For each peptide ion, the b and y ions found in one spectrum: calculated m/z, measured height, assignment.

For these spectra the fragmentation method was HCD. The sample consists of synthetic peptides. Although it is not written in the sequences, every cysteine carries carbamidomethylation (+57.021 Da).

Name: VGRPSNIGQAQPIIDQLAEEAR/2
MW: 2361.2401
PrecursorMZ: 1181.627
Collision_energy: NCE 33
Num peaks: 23
175.119 48 y(1)
246.156 48 y(2)
313.198 38 b(3)
375.199 22 y(3)
497.283 3 b(5)
575.278 31 y(5)
611.326 8 b(6)
688.362 5 y(6)
724.410 4 b(7)
781.432 4 b(8)
816.421 100 y(7)
909.490 6 b(9)
931.448 10 y(8)
980.527 5 b(10)
1044.532 7 y(9)
1108.586 35 b(11)
1254.669 31 y(11)
1318.723 5 b(13)
1382.727 6 y(12)
1431.807 5 b(14)
1453.765 8 y(13)
1546.834 56 b(15)
1638.845 14 y(15)

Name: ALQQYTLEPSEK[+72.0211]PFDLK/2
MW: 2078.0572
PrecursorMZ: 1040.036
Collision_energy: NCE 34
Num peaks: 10
147.113 25 y(1)
185.128 22 b(2)
260.197 19 y(2)
313.187 25 b(3)
375.224 12 y(3)
441.246 12 b(4)
522.292 7 y(4)
619.345 100 y(5)
819.461 21 y(6)
1132.589 47 y(9)

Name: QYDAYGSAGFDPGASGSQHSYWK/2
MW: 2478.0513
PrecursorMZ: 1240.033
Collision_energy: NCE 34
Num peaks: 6
333.192 14 y(2)
407.156 14 b(3)
478.193 25 b(4)
720.346 12 y(5)
1079.490 15 y(9)
1304.602 100 y(12)

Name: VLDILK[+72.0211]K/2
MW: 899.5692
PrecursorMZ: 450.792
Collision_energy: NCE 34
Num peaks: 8
147.113 15 y(1)
213.160 26 b(2)
328.187 18 b(3)
347.229 100 y(2)
460.313 43 y(3)
573.397 25 y(4)
688.424 86 y(5)
801.508 28 y(6)

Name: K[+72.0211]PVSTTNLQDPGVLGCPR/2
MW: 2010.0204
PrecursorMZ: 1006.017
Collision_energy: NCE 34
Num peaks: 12
175.119 9 y(1)
272.172 18 y(2)
298.176 26 b(2)
397.245 100 b(3)
484.277 8 b(4)
489.224 8 y(4)
602.308 13 y(5)
758.398 4 y(7)
800.415 8 b(7)
913.499 7 b(8)
1156.584 12 b(10)
1426.711 4 y(13)